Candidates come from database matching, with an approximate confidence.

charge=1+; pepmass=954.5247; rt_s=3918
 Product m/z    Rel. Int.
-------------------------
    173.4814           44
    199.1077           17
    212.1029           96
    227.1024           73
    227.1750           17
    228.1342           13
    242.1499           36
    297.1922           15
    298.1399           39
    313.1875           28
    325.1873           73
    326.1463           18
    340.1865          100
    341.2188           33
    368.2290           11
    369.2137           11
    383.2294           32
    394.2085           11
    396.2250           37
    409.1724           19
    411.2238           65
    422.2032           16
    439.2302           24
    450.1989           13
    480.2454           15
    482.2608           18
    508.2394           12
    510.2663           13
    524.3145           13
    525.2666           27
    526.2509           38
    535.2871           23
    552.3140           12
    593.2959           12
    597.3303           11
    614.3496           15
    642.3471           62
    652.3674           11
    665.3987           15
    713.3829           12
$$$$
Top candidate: LQAPELANV [0.90]
Modified residues: none
Chemical formula: C42H71N11O14
Theoretical neutral mass: 953.5182 Da
Precursor error: -0.8 ppm
Share of listed intensity explained: 13%
Backbone bonds with an ion: 3 of 8
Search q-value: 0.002
From protein: Peroxisome proliferator-activated receptor gamma coactivator-related protein 1 (PPRC1, Q5VV67)
Taxon: Homo sapiens
Neutral mass: 953.517 Da
Stretches of unproven order: L1-Q2, P4-L6, A7-V9
Fragment annotation:
y(6)+ 642.3471
y(7)+ 713.3829
b(2)+ 242.1499
b(3)+ 313.1875
b(6)+ 652.3674

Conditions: This sample is of Homo sapiens origin. The study characterises the HLA class I immunopeptidome of an Ewing sarcoma cell line expressing HLA-A*02:01 to find presented epitopes of the tumour-associated antigen LOXHD1. Cells were analysed before and after interferon gamma exposure, and the eluted peptides were fractionated into pools before LC-MS. Recorded for this sample: run type: fraction series; strain: SK-N-MC expressing HLA-A*02:01; material: cells; health: Ewing sarcoma; treatment: untreated; extract: HLA class I peptides (bb7.2 immunoprecipitation); fraction: 8. Digestion protocol: none (no protease). Data were collected on Orbitrap Fusion.